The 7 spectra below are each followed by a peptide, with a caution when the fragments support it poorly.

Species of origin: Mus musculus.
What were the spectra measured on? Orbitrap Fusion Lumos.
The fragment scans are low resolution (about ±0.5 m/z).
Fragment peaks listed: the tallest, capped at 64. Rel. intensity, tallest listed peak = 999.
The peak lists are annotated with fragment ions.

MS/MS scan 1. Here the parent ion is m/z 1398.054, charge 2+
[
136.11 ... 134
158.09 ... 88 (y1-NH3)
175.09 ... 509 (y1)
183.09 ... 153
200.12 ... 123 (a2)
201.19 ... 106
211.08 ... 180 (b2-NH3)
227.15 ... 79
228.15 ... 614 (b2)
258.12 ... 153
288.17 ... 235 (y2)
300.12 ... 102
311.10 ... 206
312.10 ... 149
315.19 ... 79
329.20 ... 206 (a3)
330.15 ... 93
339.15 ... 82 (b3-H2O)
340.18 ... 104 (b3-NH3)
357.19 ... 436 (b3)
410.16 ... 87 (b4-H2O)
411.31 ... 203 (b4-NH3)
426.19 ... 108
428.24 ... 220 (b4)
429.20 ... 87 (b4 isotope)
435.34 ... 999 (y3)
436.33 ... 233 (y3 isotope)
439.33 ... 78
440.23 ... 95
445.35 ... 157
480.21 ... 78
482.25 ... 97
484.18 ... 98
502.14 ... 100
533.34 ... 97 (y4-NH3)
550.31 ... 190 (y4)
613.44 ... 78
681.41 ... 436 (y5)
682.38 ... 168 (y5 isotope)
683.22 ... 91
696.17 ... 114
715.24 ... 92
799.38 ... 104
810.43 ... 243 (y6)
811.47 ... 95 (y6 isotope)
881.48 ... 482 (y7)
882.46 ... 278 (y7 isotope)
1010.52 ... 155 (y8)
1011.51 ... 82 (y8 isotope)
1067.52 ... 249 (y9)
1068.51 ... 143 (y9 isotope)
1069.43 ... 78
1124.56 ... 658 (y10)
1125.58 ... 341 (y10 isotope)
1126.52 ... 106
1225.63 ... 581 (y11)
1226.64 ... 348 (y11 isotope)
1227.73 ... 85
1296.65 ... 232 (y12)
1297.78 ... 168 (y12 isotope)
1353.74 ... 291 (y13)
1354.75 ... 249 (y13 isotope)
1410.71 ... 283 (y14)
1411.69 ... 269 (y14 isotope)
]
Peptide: VQEAQDSDSDT(+79.97)EGGATGGEAEMDFLR
Confidence: 0.35
Also possible: VQEAQDSDS(+79.97)DTEGGATGGEAEMDFLR (0.35); VQEAQDS(+79.97)DSDTEGGATGGEAEMDFLR (0.30)
The doubt is over which residue is modified.
From protein: NAD-dependent protein deacetylase sirtuin-2 (Sirt2, Q8VDQ8) | Taxon: Mus musculus | Neutral mass: 2794.093 Da

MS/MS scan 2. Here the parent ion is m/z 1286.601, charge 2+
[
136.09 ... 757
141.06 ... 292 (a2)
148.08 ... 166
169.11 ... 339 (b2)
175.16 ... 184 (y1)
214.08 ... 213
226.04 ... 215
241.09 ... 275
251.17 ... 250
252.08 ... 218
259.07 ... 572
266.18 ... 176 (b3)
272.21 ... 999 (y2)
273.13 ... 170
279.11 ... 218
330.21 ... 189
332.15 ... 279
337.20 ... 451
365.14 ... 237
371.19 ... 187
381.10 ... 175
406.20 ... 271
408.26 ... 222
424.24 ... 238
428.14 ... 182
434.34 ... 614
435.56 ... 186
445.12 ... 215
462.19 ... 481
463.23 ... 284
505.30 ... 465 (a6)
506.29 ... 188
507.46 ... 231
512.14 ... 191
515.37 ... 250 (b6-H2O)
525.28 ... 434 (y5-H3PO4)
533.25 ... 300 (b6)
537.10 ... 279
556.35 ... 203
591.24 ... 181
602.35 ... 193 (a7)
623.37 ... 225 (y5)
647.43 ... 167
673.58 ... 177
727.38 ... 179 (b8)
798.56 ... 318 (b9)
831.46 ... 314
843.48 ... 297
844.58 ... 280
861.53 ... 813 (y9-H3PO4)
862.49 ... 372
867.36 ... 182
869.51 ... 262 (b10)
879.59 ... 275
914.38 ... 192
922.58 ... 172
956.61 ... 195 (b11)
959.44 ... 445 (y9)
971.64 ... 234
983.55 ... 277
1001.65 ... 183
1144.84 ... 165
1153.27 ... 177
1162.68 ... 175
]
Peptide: APPGPLPPAASPGPPAAS(+79.97)PPAAPSS(+79.97)PR
Confidence: 0.80
Also possible: APPGPLPPAASPGPPAAS(+79.97)PPAAPS(+79.97)SPR (0.10); APPGPLPPAAS(+79.97)PGPPAASPPAAPSS(+79.97)PR (0.05)
The doubt is over which residue is modified.
From protein: Potassium/sodium hyperpolarization-activated cyclic nucleotide-gated channel 2 (Hcn2, O88703) | Taxon: Mus musculus | Neutral mass: 2571.187 Da

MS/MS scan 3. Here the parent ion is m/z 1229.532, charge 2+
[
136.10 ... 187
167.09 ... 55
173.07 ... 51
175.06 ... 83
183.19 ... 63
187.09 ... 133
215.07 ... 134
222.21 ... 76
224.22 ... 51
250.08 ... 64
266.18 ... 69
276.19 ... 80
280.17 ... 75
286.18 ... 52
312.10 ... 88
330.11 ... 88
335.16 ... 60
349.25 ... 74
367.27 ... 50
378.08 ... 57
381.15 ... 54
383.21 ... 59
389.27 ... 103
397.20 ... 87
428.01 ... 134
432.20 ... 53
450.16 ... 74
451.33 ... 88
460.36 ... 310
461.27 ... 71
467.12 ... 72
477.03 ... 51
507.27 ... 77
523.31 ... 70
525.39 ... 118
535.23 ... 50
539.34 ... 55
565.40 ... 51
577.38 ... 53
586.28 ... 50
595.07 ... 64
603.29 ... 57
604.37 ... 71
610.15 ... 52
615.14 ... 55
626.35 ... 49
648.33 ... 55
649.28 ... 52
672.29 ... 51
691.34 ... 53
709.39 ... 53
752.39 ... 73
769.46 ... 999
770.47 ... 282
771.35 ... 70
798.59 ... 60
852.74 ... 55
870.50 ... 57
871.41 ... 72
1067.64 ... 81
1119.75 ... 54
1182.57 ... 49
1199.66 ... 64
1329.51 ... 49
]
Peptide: no peptide assigned
Neutral mass: 2457.049 Da

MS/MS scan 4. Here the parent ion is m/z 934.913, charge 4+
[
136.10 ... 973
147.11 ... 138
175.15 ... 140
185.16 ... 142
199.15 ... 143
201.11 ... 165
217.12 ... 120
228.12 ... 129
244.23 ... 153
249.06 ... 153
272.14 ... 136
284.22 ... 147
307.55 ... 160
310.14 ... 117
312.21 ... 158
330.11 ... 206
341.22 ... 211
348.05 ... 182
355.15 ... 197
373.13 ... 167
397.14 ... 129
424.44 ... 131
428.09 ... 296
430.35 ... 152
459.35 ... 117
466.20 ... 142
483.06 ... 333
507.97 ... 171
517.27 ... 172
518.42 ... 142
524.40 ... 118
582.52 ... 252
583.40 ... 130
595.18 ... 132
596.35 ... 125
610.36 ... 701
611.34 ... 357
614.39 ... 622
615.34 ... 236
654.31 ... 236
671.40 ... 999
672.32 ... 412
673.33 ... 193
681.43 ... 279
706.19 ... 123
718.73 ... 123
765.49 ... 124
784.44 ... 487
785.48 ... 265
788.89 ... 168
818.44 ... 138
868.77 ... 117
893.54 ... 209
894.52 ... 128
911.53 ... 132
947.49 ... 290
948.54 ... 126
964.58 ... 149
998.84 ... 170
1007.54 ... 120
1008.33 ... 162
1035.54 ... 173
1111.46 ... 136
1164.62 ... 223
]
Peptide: unknown
Neutral mass: 3735.623 Da

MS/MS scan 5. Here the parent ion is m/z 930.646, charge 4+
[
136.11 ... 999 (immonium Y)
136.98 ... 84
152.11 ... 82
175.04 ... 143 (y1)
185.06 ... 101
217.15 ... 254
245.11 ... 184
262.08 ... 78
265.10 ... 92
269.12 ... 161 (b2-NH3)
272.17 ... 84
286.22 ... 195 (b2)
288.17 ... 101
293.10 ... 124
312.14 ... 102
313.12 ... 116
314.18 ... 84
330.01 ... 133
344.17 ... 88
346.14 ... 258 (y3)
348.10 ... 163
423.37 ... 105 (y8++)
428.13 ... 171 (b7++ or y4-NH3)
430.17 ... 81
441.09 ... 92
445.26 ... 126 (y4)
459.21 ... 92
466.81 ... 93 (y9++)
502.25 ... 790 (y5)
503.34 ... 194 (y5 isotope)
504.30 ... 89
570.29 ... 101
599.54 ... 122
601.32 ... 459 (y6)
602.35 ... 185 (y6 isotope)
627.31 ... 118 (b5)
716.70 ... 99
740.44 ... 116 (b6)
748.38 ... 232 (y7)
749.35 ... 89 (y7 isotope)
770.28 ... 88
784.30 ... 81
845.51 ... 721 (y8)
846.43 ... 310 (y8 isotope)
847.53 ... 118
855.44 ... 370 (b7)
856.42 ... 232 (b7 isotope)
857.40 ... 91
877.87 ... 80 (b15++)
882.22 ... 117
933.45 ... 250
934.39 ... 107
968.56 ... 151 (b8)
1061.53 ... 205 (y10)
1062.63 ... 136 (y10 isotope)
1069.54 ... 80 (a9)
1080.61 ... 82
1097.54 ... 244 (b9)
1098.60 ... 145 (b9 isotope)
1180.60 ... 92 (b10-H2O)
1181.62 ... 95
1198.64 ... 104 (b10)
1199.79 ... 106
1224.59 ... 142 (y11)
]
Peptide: ERPPFIDLETFNAGS(+79.97)DAGS(+79.97)DSEYESPFVGVGNR
Confidence: 0.40
Also possible: ERPPFIDLETFNAGS(+79.97)DAGSDS(+79.97)EYESPFVGVGNR (0.30); ERPPFIDLETFNAGSDAGS(+79.97)DS(+79.97)EYESPFVGVGNR (0.10); ERPPFIDLET(+79.97)FNAGSDAGS(+79.97)DSEYESPFVGVGNR (0.05)
The doubt is over which residue is modified.
From protein: Zinc transporter ZIP3 (Slc39a3, Q99K24) | Taxon: Mus musculus | Neutral mass: 3718.555 Da

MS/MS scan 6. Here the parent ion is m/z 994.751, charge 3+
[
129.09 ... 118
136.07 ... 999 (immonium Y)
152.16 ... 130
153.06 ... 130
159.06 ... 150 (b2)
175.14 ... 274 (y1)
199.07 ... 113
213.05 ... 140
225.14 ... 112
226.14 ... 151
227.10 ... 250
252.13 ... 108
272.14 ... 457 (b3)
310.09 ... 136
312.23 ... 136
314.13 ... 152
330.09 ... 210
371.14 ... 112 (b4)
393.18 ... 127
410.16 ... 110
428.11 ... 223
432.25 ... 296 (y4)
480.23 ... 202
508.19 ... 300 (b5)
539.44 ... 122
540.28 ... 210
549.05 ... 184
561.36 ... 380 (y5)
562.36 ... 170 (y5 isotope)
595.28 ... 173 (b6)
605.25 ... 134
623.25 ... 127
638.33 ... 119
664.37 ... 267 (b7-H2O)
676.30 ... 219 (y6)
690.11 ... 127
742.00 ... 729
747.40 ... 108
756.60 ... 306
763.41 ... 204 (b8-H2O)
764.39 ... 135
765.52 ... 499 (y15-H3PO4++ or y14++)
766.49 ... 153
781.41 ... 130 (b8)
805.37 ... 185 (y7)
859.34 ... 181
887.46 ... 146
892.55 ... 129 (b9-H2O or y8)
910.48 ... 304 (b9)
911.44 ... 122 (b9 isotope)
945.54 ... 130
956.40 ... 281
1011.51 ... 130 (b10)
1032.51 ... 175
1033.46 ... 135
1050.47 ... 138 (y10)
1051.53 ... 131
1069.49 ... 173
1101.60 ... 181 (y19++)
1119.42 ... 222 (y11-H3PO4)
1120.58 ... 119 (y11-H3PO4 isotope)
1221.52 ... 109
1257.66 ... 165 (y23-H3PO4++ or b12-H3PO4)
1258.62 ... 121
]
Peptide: SALVHSSVETYT(+79.97)PPDTS(+79.97)SASEDEGSLR
Confidence: 0.35
Also possible: SALVHSSVETYT(+79.97)PPDTSSAS(+79.97)EDEGSLR (0.10); SALVHSSVETYT(+79.97)PPDTSS(+79.97)ASEDEGSLR (0.10); SALVHSSVETYTPPDT(+79.97)S(+79.97)SASEDEGSLR (0.10); another sequence or form (0.35)
The doubt is over which residue is modified.
Neutral mass: 2981.231 Da

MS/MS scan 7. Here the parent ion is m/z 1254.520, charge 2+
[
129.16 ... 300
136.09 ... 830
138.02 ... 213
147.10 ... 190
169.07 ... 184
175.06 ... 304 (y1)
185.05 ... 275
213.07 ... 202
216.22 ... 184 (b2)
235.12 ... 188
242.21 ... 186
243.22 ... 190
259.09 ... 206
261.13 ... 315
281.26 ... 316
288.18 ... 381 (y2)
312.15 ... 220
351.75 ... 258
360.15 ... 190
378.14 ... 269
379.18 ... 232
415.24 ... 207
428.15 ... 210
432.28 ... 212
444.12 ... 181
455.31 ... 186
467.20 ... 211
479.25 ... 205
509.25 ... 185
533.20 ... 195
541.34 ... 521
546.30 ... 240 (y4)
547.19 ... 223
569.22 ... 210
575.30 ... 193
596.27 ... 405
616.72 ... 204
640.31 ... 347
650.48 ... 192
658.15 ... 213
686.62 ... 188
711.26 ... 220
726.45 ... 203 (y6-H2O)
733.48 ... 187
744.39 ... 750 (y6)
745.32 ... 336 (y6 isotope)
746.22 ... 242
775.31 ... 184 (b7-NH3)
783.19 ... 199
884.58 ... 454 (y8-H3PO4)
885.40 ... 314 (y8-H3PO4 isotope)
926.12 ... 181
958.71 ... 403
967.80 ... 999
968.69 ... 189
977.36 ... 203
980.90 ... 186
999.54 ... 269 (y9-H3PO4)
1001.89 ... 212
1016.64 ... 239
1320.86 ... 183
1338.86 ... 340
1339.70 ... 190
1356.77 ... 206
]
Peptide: SKT(+79.97)PPSNLS(+79.97)PIEDAS(+79.97)PTEELR
Confidence: 0.45
Also possible: S(+79.97)KTPPSNLS(+79.97)PIEDAS(+79.97)PTEELR (0.25); S(+79.97)KT(+79.97)PPSNLSPIEDAS(+79.97)PTEELR (0.15); SKT(+79.97)PPS(+79.97)NLSPIEDAS(+79.97)PTEELR (0.05)
The doubt is over which residue is modified.
From protein: Protein bassoon (Bsn, O88737) | Taxon: Mus musculus | Neutral mass: 2507.025 Da